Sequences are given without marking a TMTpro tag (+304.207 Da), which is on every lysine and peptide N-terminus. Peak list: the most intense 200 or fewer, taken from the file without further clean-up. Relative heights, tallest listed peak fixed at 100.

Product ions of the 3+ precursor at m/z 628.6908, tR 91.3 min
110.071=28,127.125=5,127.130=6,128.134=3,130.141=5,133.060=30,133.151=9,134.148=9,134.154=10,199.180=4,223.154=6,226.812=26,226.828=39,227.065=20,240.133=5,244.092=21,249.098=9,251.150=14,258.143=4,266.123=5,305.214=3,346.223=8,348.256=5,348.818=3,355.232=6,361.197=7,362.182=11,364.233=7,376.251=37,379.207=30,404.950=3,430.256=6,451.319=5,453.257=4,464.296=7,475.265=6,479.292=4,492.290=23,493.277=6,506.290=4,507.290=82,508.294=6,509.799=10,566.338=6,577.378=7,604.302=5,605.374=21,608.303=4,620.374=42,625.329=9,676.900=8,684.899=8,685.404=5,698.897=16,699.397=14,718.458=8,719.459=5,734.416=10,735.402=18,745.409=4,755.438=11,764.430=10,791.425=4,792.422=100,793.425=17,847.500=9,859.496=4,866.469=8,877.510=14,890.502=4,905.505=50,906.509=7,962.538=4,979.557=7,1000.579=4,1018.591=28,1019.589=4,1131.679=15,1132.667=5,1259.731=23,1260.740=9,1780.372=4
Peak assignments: {"625.329": "y5", "866.469": "y7", "979.557": "y8", "376.251": "b1", "507.290": "b2", "620.374": "b3", "735.402": "b4", "792.422": "b5", "905.505": "b6", "1018.591": "b7", "1131.679": "b8", "1259.731": "b9", "698.897": "b10^2+", "755.438": "b11^2+", "244.092": "y2-H2O", "608.303": "y5-NH3", "1000.579": "b7-H2O", "348.256": "a1", "479.292": "a2", "764.430": "a5", "877.510": "a6", "223.154": "int(HL-CO)", "251.150": "int(HL)", "266.123": "int(QH)", "355.232": "int(LLQ)", "364.233": "int(HLL)", "379.207": "int(LQH)", "492.290": "int(LLQH)", "493.277": "int(HLLE)", "110.071": "Imm-H", "305.214": "whole tag", "127.125": "tag reporter", "127.130": "tag reporter", "128.134": "tag reporter", "130.141": "tag reporter", "133.151": "tag reporter", "134.148": "tag reporter", "134.154": "tag reporter", "508.294": "b2 iso1", "699.397": "b10^2+ iso1", "793.425": "b5 iso1", "906.509": "b6 iso1", "1019.589": "b7 iso1", "1260.740": "b9 iso1"}
ID: AMLN[+0.9840]GILLQHLLEN
Confidence: 0.98
Modifications: deamidation on N4; Error: -0.3 ppm; Bond coverage: 11 of 13; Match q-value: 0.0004; Order not fixed by the main ion series: L12-N14

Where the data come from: For digestion, trypsin was used. Instrument = Orbitrap Fusion Lumos.